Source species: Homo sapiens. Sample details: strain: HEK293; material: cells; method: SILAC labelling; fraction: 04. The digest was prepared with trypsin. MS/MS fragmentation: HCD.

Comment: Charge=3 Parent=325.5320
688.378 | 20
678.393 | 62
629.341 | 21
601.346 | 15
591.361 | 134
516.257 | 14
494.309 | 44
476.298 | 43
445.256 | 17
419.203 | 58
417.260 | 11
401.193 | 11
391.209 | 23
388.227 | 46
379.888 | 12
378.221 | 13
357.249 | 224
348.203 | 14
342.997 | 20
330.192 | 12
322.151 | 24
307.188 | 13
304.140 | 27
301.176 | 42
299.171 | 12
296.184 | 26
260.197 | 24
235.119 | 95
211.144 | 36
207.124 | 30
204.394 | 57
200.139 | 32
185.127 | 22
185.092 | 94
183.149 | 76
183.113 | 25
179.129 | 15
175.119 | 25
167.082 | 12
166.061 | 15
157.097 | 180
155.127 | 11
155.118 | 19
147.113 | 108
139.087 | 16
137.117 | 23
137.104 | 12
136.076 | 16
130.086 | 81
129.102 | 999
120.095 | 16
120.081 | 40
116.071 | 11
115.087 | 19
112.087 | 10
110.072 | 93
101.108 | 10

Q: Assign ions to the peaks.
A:
147.113 y1 +K
260.197 y2 +I
357.249 y3 +P
179.129 y3++
494.309 y4 +H
591.361 y5 +P
296.184 y5++
678.393 y6 +S
388.227 y7++ +P
200.139 b2 +AK
129.102 y1-H2O
130.086 y1-NH3
476.298 y4-H2O
183.113 b2-NH3
304.140 internal SPH-H2O
322.151 internal SPH
348.203 internal HPI
419.203 internal PSPH
445.256 internal PHPI
516.257 internal PSPHP
629.341 internal PSPHPI
101.108 immonium K
110.072 immonium H

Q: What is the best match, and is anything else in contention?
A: AKPSPHPIK
Conf.: 99%

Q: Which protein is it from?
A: MYND-type zinc finger-containing chromatin reader ZMYND8 (ZMYND8, Q9ULU4), residues 679 to 687.

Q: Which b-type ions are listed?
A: b2.